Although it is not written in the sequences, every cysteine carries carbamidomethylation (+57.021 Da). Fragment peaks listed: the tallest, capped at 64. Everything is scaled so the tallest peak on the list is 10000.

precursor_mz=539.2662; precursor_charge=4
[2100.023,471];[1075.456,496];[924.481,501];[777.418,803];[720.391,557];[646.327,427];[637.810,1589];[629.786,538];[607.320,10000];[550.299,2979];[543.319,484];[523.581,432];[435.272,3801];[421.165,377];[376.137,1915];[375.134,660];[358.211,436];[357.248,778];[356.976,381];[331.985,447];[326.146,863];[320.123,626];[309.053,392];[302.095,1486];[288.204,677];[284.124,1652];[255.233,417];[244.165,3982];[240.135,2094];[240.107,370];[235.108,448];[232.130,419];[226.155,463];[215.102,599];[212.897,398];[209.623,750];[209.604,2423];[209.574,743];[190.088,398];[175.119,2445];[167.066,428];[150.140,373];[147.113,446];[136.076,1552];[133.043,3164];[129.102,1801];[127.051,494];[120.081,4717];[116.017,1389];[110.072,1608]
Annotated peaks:
175.119 → y1
288.204 → y2
435.272 → y3
550.299 → y4
607.320 → y5
637.810 → b10^2+
209.623 → y3-NH3^2+
240.135 → b2-H2O
320.123 → int GDF
110.072 → imm. H
120.081 → imm. F
133.043 → imm. C(cam)
136.076 → imm. Y
Plausible peptides:
1) EKININHFYDCLGDFIR (0.90)
Mods: only the fixed ones; Share of listed intensity explained: 55%; Measured neutral mass: 2153.036 Da

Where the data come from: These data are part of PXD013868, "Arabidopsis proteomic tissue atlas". Source species: Arabidopsis thaliana. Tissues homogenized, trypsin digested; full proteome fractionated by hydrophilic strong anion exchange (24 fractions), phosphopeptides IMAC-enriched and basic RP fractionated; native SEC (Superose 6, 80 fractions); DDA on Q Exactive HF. Recorded for this sample: strain: Columbia-0; genotype: wild type. The digesting enzyme was trypsin. Instrument: Q Exactive HF (fragmentation by HCD).